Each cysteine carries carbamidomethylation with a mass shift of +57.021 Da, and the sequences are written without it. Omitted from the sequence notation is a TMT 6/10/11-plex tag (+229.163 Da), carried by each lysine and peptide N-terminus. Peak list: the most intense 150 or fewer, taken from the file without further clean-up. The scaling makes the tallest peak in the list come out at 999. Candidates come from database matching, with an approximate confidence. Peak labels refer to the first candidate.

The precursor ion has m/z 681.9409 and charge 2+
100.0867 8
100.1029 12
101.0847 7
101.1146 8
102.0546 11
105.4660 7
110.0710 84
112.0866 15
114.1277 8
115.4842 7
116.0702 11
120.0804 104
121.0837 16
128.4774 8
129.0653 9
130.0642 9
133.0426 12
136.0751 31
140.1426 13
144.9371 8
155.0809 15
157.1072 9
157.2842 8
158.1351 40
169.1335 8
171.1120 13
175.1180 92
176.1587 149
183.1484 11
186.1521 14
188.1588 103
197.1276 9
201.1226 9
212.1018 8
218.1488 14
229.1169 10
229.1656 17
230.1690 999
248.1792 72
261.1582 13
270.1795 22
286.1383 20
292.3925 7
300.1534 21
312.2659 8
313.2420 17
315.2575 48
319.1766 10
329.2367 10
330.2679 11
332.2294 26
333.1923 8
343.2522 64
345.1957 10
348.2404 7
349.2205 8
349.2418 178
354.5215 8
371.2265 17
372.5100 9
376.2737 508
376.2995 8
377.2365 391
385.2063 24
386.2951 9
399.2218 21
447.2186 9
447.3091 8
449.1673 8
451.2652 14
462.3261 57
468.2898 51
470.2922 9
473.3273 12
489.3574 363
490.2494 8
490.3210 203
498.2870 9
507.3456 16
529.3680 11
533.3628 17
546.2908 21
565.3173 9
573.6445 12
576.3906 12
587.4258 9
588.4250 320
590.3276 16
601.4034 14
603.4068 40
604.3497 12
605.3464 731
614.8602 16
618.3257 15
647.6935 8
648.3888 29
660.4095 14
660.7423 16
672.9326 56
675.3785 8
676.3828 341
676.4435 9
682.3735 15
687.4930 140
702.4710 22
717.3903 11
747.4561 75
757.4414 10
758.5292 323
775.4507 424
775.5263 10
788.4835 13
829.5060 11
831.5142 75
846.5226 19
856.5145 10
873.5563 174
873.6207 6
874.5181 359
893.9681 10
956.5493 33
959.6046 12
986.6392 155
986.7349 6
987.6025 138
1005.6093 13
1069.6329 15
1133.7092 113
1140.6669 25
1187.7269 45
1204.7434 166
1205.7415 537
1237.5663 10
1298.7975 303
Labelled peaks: 376.27 y1 +K; 489.36 y2 +I; 588.43 y3 +V; 687.49 y4 +V; 758.53 y5 +A; 873.56 y6 +D; 986.64 y7 +L; 377.24 b1 +F; 490.32 b2 +L; 605.35 b3 +D; 676.38 b4 +A; 775.45 b5 +V; 874.52 b6 +V; 987.60 b7 +I; 757.44 b5-H2O; 856.51 b6-H2O; 349.24 a1; 462.33 a2; 648.39 a4; 747.46 a5; 846.52 a6; 959.60 a7; 672.93 precursor-H2O^2; 171.11 AV internal; 201.12 LD-CO internal; 229.12 LD internal; 270.18 AVV internal; 286.14 DAV internal; 300.15 LDA internal; 385.21 DAVV internal; 399.22 LDAV internal; 120.08 imm(F); 230.17 tag ion; 121.08 imm(F)+i
Sequence: FLDAVVIK 99%
PTMs: only the fixed ones | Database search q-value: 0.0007 | Protein: Ars2/serrate-like protein (NEMVEDRAFT_v1g239938, A7RQB5) | Residues: 254-261 | Neutral mass: 1361.867 Da | Residues the ladder does not order: none

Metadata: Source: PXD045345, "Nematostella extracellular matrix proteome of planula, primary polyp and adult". Sample from Nematostella vectensis. The sample: material: decellularized mesoglea (extracellular matrix). Proteolysis was carried out with trypsin. Analysis was carried out on Q Exactive.